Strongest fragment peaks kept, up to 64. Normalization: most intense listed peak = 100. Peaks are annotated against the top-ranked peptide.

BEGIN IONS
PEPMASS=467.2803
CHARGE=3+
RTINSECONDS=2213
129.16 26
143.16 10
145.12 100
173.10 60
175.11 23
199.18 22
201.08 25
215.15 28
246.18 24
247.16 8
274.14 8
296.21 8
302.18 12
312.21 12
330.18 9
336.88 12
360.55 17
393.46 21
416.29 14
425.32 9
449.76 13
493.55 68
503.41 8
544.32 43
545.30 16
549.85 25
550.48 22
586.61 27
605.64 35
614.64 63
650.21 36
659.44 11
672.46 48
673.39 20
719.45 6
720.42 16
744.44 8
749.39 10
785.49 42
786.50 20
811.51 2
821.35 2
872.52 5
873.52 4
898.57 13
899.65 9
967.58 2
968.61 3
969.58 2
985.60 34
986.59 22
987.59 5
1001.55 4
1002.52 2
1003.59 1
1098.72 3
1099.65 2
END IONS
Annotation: 175.11 = y_1+ +R, 416.29 = y_3+ +QL, 544.32 = y_4+ +Q, 672.46 = y_5+ +K, 336.88 = y_5++, 785.49 = y_6+ +L, 393.46 = y_6++, 898.57 = y_7+ +L, 449.76 = y_7++, 985.60 = y_8+ +S, 493.55 = y_8++, 1098.72 = y_9+ +I, 549.85 = y_9++, 614.64 = y_10++ +E, 650.21 = y_11++ +A, 173.10 = b_2+ +TA, 302.18 = b_3+ +E, 968.61 = y_8-NH3+, 145.12 = a_2+, 274.14 = a_3+, 545.30 = y_4+ isotope, 673.39 = y_5+ isotope, 786.50 = y_6+ isotope, 899.65 = y_7+ isotope, 969.58 = y_8-NH3+ isotope, 986.59 = y_8+ isotope
Ranked matches: {"TAEISLLKQQLR": "99%"}
Modifications: none | Monoisotopic mass: 1398.8195 Da | Error: -0.3 ppm | Intensity explained: 66% | Bonds covered: 10 of 11 | From protein: NEDD4-binding protein 3 (N4bp3, Q8C7U1) | Protein positions: 367-378 | Species: Mus musculus

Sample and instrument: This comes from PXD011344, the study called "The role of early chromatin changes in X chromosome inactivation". Organism(s): Mus musculus. Digestion of the proteins employed trypsin. Note that the data were acquired on Orbitrap Fusion with HCD fragmentation. Fragment m/z values are accurate only to about 0.5.